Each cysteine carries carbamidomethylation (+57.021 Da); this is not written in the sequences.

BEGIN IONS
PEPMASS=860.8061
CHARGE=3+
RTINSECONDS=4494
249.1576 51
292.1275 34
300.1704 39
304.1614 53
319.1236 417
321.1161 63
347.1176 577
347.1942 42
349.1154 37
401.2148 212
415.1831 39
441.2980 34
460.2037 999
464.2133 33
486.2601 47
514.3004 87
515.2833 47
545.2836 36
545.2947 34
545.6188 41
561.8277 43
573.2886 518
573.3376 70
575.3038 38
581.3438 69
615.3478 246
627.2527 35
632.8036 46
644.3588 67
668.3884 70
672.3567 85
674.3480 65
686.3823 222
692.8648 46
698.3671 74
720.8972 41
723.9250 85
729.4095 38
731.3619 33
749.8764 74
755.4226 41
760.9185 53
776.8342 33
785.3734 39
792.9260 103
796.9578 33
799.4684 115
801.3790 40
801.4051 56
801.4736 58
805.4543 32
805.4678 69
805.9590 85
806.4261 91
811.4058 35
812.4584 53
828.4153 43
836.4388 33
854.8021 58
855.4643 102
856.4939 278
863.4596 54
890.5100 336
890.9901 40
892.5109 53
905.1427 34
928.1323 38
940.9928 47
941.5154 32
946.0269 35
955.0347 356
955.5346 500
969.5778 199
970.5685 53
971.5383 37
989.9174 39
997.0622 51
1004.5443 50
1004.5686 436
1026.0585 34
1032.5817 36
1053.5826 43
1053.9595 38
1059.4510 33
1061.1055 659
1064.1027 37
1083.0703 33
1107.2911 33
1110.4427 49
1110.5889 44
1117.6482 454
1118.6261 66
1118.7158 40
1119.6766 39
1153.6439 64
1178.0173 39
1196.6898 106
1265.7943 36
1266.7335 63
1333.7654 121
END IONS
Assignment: CWLLVEGLYLHNLLGLATLPER
Certainty: very high
Other possibilities: none close
Precursor mass error: +1.2 ppm
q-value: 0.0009
Species: Homo sapiens
Neutral mass: 2579.396 Da
Annotation:
300.1704	internal WL
304.1614	y2
319.1236	a2
347.1176	b2
401.2148	y3
460.2037	b3
514.3004	y4
545.2947	a4
573.2886	b4
615.3478	y5
644.3588	a5
672.3567	b5
686.3823	y6
692.8648	b11^2+
723.9250	y13^2+
749.8764	b12^2+
796.9578	y14-17^2+
799.4684	y7
801.4051	b6
805.4543	y14^2+
806.4261	b13^2+
854.8021	parent-18^3+
856.4939	y8
890.5100	y16^2+
946.0269	y17-18^2+
955.0347	y17^2+
955.5346	y17^2+ isotope
969.5778	y9
1004.5686	y18^2+
1061.1055	y19^2+
1117.6482	y20^2+
1196.6898	y11
1333.7654	y12

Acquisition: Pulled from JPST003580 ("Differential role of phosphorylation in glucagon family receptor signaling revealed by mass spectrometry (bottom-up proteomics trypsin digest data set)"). Organism of origin: Homo sapiens. The sample: strain: FreeStyle 293-F; material: cells; treatment: vehicle (DMSO); time: 10 min. Protein digestion was performed with trypsin.